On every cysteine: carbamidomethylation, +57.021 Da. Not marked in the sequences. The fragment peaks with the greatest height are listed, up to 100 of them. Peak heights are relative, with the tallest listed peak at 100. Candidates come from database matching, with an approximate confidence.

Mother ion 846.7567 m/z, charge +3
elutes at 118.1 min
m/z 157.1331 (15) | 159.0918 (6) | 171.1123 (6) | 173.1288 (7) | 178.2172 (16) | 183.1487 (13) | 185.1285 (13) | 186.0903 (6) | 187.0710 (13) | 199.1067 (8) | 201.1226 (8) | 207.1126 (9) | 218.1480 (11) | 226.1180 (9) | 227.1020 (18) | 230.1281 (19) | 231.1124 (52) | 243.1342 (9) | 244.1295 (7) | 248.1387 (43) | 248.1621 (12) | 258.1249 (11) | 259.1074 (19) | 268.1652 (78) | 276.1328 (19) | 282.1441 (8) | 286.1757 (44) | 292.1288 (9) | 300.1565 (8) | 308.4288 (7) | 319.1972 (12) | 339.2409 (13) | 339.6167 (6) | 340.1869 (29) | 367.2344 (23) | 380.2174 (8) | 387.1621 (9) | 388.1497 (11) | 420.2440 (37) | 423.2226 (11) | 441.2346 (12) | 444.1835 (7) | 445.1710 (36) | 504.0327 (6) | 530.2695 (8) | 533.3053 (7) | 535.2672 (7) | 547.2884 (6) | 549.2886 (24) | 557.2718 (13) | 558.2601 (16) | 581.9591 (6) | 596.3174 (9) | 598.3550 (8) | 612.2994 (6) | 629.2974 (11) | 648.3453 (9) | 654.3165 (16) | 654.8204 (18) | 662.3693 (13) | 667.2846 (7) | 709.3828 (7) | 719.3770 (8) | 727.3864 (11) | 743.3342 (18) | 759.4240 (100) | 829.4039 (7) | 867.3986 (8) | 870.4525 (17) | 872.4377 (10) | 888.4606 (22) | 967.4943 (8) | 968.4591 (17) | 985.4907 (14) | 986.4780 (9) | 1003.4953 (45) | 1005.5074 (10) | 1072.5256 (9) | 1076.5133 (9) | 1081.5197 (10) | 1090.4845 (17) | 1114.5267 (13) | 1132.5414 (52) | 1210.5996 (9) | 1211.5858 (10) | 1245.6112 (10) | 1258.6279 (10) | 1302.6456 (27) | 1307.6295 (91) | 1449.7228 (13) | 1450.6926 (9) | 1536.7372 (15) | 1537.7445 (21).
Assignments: 157.1331 internal LA-CO, 171.1123 internal GL, 173.1288 internal LS-CO, 185.1285 internal LA, 187.0710 internal EG, 199.1067 internal EP-CO, 201.1226 internal LS, 227.1020 internal EP, 243.1342 internal LE, 244.1295 internal DK, 248.1387 a2, 248.1621 y2, 258.1249 b2-H2O, 259.1074 b2-NH3, 276.1328 b2, 282.1441 internal EGL-H2O, 292.1288 internal SFG, 300.1565 internal EGL, 319.1972 y3, 340.1869 internal EPL, 380.2174 y7(2+), 387.1621 b3-H2O, 388.1497 b3-NH3, 420.2440 y4, 441.2346 internal PLET, 444.1835 b4-H2O, 445.1710 b4-NH3, 549.2886 y5, 557.2718 b5-H2O, 558.2601 b5-NH3, 629.2974 b6-NH3, 662.3693 y6, 743.3342 b7-H2O, 759.4240 y7, 870.4525 y8-H2O, 888.4606 y8, 985.4907 b9-NH3, 986.4780 y9-NH3, 1003.4953 y9, 1072.5256 b10-NH3, 1114.5267 y10-H2O, 1132.5414 y10, 1245.6112 y11, 1302.6456 y12, 1449.7228 y13, 1536.7372 y14, 1537.7445 y14 13C
Proposed sequence: QFEGLADKLSFGLEDEPLETATK
Probability: 99%
Mods: none
Elemental formula: C113H176N26O40
Calculated monoisotopic mass: 2537.2537 Da
Matched intensity: 56%
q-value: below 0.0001
Source protein: Erlin-2 (ERLIN2, O94905)
Residues: 315-337
Protein's organism: Homo sapiens
Precursor neutral mass: 2537.248 Da

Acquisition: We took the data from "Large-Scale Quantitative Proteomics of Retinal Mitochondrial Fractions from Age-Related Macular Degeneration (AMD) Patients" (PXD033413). The sample derives from Homo sapiens. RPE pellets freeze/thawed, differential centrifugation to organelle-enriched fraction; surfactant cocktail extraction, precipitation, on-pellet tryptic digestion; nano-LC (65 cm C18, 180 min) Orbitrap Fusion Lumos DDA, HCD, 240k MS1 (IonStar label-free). Sample conditions: material: retinal pigment epithelium, organelle-enriched fraction; clinical group: no AMD (Minnesota Grading System stage 1). The protease here was trypsin. Tandem mass spectra were obtained on Orbitrap Fusion Lumos.